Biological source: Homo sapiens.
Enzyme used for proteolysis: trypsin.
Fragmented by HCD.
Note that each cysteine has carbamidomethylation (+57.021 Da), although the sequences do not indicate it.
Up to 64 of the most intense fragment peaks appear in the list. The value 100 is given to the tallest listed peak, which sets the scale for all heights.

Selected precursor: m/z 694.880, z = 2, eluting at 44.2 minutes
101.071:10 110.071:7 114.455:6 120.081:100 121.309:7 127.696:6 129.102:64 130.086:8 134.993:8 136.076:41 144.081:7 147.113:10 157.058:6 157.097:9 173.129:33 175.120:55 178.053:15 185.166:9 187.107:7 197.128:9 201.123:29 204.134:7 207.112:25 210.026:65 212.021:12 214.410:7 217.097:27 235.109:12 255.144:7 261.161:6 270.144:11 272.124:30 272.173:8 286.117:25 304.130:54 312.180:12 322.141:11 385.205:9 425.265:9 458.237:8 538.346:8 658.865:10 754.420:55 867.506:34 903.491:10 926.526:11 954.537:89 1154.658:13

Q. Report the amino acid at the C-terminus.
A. The residue is arginine (R).

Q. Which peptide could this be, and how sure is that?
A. FSSISLSELIHR (secure)

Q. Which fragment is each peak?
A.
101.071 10 unknown
110.071 7 immonium H
114.455 6 unknown
120.081 100 immonium F
121.309 7 unknown
127.696 6 unknown
129.102 64 unknown
130.086 8 unknown
134.993 8 unknown
136.076 41 unknown
144.081 7 unknown
147.113 10 unknown
157.058 6 unknown
157.097 9 unknown
173.129 33 int SI-CO
175.120 55 y1
178.053 15 unknown
185.166 9 unknown
187.107 7 unknown
197.128 9 unknown
201.123 29 int SI
204.134 7 unknown
207.112 25 a2
210.026 65 unknown
212.021 12 unknown
214.410 7 unknown
217.097 27 b2-H2O
235.109 12 b2
255.144 7 unknown
261.161 6 unknown
270.144 11 unknown
272.124 30 unknown
272.173 8 unknown
286.117 25 unknown
304.130 54 b3-H2O
312.180 12 y2
322.141 11 b3
385.205 9 unknown
425.265 9 y3
458.237 8 unknown
538.346 8 y4
658.865 10 unknown
754.420 55 y6
867.506 34 y7
903.491 10 unknown
926.526 11 unknown
954.537 89 y8
1154.658 13 y10

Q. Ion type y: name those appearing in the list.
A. y1, y2, y3, y4, y6, y7, y8 and y10.

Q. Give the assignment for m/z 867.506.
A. The peak at m/z 867.506 is the ion y7, which here means the last 7 residues (LSELIHR), charge 1+.